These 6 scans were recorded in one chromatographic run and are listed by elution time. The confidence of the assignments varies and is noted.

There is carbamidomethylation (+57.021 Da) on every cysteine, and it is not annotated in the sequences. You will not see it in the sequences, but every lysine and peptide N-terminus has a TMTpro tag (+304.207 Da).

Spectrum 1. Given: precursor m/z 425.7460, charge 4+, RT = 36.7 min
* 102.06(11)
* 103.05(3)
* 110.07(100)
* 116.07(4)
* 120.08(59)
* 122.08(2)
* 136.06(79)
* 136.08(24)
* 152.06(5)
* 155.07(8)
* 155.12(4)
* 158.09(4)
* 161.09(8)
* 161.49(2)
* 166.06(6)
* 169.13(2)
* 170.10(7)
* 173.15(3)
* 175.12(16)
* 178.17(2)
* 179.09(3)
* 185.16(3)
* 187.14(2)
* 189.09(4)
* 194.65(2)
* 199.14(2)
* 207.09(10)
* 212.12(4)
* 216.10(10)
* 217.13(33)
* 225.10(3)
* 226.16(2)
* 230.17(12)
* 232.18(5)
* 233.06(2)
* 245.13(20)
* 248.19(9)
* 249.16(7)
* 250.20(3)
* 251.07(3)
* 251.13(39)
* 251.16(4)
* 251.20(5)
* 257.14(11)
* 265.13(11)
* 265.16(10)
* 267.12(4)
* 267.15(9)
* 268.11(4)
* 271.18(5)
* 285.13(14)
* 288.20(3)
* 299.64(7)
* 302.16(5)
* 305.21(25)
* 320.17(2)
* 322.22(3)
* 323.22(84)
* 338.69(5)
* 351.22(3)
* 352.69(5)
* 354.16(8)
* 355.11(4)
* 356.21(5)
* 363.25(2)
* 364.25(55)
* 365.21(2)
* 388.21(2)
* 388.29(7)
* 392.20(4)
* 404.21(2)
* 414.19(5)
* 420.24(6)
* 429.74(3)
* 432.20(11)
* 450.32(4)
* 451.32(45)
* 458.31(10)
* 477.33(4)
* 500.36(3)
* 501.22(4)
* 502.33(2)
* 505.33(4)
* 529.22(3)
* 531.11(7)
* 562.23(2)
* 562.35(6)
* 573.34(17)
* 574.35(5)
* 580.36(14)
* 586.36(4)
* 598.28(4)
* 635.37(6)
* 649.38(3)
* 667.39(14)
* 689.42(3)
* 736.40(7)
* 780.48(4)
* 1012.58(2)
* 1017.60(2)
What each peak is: no ion series assigned
Suggested sequence: no peptide assigned

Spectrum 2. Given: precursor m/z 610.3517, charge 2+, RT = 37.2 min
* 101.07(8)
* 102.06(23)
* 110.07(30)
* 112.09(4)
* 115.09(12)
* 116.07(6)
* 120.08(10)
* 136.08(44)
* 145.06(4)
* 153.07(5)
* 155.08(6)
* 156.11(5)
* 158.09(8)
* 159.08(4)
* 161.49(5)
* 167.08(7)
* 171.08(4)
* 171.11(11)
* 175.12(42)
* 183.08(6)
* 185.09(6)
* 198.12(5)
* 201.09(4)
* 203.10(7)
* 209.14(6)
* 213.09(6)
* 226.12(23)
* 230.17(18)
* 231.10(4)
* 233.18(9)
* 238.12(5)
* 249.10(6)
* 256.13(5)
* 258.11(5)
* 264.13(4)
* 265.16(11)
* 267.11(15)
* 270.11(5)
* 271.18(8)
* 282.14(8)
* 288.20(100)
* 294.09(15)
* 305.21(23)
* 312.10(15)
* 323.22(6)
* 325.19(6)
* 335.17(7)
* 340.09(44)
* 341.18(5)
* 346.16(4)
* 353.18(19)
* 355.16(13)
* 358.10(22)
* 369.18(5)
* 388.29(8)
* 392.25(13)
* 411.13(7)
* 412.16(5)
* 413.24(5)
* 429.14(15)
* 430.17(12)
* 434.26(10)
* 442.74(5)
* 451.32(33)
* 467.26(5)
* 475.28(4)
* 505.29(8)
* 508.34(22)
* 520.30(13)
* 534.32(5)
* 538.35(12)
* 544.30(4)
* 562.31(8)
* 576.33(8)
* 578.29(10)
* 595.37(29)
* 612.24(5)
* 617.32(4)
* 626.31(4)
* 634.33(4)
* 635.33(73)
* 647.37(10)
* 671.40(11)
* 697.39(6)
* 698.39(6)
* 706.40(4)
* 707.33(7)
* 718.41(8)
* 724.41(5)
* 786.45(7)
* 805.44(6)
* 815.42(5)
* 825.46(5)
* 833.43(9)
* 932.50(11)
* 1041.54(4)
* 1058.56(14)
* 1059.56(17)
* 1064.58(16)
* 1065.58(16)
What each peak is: y1 +R (175.12) | y2 +I (288.20) | y8 (786.45) | b1 +E (434.26) | b2 +A (505.29) | b3 +A (576.33) | b4 +A (647.37) | b5 +A (718.41) | b7 +VD (932.50) | y1-NH3 (158.09) | y2-NH3 (271.18) | y7-NH3 (698.39) | immonium E (102.06) | immonium R-NH3 (112.09) | intact tag (305.21)
Suggested sequence: EAAAAVDIR - more likely than not, 80%

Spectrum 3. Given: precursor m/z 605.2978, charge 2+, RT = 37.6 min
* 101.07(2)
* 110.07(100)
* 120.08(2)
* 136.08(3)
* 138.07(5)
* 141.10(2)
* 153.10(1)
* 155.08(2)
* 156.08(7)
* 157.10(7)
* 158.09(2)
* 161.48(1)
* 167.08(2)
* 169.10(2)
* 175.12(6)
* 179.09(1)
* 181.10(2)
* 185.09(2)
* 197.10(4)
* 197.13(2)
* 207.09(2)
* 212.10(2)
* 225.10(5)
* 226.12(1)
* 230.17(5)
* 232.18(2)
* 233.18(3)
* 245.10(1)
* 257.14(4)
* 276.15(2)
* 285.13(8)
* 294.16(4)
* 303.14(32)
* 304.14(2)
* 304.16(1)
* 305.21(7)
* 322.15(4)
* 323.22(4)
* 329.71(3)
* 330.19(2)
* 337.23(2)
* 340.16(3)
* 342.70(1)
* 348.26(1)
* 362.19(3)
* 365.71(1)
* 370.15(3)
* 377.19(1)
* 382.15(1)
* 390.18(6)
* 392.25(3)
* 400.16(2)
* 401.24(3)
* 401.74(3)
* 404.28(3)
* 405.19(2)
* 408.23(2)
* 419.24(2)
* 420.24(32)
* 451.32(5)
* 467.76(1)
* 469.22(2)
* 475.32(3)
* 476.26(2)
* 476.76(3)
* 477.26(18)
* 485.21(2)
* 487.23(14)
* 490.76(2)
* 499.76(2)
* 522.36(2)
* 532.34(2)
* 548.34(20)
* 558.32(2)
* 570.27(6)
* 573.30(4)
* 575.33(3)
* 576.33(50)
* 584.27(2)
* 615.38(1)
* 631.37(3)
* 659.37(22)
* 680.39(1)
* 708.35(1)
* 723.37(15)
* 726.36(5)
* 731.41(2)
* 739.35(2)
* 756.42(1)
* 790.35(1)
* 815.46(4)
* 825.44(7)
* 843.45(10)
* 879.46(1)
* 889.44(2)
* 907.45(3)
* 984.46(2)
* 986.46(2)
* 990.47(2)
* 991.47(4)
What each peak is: no ion series assigned
Suggested sequence: not identified

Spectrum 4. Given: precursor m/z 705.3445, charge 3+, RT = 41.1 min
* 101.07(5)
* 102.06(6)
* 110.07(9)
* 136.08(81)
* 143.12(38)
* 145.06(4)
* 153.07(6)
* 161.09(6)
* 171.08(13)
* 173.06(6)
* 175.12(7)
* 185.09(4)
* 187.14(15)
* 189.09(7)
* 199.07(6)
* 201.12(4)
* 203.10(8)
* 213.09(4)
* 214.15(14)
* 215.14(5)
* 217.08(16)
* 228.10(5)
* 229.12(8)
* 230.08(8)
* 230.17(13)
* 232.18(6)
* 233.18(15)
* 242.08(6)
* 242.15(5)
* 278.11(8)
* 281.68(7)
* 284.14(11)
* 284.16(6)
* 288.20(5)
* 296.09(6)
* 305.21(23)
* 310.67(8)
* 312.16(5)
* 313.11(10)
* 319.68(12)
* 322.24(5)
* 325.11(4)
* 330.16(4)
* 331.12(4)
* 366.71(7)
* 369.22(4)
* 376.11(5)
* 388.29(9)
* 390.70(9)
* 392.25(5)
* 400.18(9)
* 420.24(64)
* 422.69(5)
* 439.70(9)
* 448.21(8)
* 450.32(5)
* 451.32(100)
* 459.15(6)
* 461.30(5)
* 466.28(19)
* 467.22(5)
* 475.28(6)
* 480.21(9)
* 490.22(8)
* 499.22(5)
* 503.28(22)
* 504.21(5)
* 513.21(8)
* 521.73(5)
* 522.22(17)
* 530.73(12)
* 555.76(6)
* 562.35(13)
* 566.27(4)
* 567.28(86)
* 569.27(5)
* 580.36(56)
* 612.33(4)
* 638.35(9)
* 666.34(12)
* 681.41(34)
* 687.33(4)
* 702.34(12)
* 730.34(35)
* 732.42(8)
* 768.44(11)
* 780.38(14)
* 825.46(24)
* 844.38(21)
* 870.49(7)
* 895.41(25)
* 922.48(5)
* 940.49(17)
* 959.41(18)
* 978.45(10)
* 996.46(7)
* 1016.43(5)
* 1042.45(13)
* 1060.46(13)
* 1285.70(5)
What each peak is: no ion series assigned
Suggested sequence: none found

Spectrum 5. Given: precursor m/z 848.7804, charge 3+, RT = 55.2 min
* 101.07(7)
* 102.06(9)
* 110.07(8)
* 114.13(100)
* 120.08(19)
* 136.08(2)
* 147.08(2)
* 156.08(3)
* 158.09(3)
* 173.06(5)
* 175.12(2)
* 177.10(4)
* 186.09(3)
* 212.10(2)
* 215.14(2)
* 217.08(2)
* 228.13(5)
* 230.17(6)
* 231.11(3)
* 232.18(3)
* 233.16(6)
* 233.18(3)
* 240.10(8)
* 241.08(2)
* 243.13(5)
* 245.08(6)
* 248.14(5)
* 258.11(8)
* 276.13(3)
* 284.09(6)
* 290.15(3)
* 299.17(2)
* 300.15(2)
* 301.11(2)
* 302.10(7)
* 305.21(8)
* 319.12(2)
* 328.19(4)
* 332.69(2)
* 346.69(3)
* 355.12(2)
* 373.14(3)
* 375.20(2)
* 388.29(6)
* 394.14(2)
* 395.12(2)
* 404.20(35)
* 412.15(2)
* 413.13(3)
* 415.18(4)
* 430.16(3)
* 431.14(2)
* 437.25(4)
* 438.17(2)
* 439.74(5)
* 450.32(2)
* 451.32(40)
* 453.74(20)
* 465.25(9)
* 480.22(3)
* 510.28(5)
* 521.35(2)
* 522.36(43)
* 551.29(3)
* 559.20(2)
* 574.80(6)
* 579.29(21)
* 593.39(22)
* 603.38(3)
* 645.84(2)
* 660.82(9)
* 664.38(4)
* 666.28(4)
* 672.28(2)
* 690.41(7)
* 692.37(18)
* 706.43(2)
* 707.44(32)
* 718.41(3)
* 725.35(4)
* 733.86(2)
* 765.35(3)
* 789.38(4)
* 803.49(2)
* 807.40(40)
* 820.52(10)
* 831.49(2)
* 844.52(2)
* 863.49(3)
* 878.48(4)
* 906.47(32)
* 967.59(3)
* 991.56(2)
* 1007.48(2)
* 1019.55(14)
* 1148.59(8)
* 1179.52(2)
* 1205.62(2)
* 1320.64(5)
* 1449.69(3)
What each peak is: no ion series assigned
Suggested sequence: no reliable match

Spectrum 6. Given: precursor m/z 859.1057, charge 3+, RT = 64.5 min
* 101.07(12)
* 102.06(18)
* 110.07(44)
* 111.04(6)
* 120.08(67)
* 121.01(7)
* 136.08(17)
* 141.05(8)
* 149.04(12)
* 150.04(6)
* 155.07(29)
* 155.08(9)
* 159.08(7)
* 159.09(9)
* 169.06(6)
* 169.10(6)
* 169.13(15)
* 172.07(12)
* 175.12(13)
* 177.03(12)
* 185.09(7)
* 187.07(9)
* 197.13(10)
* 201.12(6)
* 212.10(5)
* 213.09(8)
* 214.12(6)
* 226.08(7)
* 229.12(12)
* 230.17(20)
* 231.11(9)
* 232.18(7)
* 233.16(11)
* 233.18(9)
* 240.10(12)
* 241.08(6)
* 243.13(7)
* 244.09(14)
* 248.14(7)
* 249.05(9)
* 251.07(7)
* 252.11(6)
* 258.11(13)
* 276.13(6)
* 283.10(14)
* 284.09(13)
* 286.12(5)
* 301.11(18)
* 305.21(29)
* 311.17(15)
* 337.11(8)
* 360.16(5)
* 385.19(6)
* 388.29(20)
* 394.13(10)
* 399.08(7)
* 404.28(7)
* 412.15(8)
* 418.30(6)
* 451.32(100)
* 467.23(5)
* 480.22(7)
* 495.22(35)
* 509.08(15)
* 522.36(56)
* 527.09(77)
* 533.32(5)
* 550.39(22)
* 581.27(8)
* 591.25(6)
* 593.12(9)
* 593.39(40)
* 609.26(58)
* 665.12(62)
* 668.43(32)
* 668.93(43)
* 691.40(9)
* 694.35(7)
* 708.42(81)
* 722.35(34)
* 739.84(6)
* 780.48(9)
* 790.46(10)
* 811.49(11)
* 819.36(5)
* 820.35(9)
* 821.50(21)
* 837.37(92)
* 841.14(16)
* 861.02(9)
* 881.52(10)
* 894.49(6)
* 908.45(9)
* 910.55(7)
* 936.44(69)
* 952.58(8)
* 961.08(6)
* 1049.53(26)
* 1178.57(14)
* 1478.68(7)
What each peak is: no ion series assigned
Suggested sequence: unassigned

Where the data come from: The sample derives from Homo sapiens. Time-resolved IMPRINTS-CETSA was used to profile changes in protein thermal stability and abundance in HEK293 cells treated with urolithin. Cells from three biological replicates treated with DMSO or urolithin for 30 min, 2 h, 6 h and 12 h were heated and multiplexed with TMT16 labels, and each multiplex was fractionated before LC-MS. HEK293 cells treated, heat-challenged (IMPRINTS-CETSA), soluble proteins digested, TMT16-labelled, pooled and fractionated offline; fractions analysed by LC-MS/MS on a Q Exactive. Recorded for this sample: strain: HEK293; material: cells; fraction: 2. The digest was prepared with trypsin. Fragmentation was carried out by HCD, with Q Exactive as the instrument.